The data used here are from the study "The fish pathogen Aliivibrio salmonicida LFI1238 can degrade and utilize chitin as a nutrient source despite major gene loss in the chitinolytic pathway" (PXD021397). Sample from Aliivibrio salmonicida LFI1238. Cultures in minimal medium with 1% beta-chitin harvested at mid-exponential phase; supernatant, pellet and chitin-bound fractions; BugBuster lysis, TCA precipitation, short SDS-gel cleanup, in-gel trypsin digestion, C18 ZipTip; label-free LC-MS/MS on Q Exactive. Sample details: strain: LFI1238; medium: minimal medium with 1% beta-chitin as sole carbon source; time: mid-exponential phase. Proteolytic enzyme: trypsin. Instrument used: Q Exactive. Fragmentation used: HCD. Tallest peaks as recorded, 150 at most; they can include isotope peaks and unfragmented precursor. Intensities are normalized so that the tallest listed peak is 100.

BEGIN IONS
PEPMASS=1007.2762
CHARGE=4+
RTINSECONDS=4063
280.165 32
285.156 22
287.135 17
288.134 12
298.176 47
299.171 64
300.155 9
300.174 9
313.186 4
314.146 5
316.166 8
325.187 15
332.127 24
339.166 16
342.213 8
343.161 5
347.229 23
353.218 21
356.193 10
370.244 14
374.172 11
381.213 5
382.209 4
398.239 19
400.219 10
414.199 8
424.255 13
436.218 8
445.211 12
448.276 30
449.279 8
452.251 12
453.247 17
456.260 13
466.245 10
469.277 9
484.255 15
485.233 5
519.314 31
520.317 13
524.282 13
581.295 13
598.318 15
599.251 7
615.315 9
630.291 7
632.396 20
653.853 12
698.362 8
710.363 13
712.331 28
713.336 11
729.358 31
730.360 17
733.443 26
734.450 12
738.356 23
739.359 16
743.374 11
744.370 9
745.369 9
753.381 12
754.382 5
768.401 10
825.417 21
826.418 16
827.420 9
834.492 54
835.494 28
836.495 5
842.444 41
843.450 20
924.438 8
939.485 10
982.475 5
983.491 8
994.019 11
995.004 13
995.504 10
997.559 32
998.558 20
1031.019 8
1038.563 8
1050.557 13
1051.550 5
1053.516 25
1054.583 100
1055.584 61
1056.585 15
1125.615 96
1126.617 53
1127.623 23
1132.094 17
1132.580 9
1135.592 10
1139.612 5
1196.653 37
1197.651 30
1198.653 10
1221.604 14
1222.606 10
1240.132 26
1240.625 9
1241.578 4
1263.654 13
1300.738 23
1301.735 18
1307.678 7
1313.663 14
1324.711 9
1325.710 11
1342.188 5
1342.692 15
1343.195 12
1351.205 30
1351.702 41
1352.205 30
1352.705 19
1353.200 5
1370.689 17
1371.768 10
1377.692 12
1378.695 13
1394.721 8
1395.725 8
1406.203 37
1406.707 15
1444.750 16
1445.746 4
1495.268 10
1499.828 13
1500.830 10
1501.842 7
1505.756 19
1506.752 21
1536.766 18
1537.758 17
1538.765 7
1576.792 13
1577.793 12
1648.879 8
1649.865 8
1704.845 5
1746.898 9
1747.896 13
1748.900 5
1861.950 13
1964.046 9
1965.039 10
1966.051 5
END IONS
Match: LNAVAEMLPVTWPEFGGIHPFAPLNQAAGYTTLATSLK, near certain
Formula: C187H285N45O52S
Error: -0.1 ppm
Explained intensity: 64%
Bonds covered: 22 of 37
Observed mass: 4025.076 Da
Order taken from the database: L1-A3, P9-V10, P13-H19, P20-A22, P23-N25, S36-K38
Peak assignments:
347.229 → y3
448.276 → y4
519.314 → y5
632.396 → y6
733.443 → y7
834.492 → y8
997.559 → y9
1054.583 → y10
1125.615 → y11
1196.653 → y12
1324.711 → y13
1648.879 → y16
1964.046 → y19
1351.205 → y26++
299.171 → b3
398.239 → b4
469.277 → b5
598.318 → b6
729.358 → b7
842.444 → b8
1038.563 → b10
1139.612 → b11
653.853 → y13-H2O++
1342.188 → y26-H2O++
381.213 → b4-NH3
452.251 → b5-NH3
581.295 → b6-NH3
712.331 → b7-NH3
825.417 → b8-NH3
1307.678 → b12-H2O
1342.692 → b25-H2O++
1506.752 → b29-NH3++
370.244 → a4
280.165 → int(PVT-H2O)
285.156 → int(NAV)
288.134 → int(TW)
298.176 → int(PVT)
300.155 → int(VAE)
314.146 → int(NQA)
316.166 → int(PFA)
325.187 → int(PLN)
332.127 → int(AEM)
356.193 → int(LNQ)
374.172 → int(EML)
445.211 → int(AEML)
453.247 → int(PLNQ)
484.255 → int(PVTW)
524.282 → int(PLNQA)
300.174 → b3 isotope
449.279 → y4 isotope
520.317 → y5 isotope
713.336 → b7-NH3 isotope
730.360 → b7 isotope
734.450 → y7 isotope
826.418 → b8-NH3 isotope
827.420 → b8-NH3 2nd isotope
835.494 → y8 isotope
836.495 → y8 2nd isotope
843.450 → b8 isotope
998.558 → y9 isotope
1055.584 → y10 isotope
1056.585 → y10 2nd isotope
1126.617 → y11 isotope
1127.623 → y11 2nd isotope
1197.651 → y12 isotope
1198.653 → y12 2nd isotope
1325.710 → y13 isotope
1343.195 → b25-H2O++ isotope
1351.702 → y26++ isotope
1352.205 → y26++ 2nd isotope
1352.705 → y26++ 3rd isotope
1965.039 → y19 isotope
1966.051 → y19 2nd isotope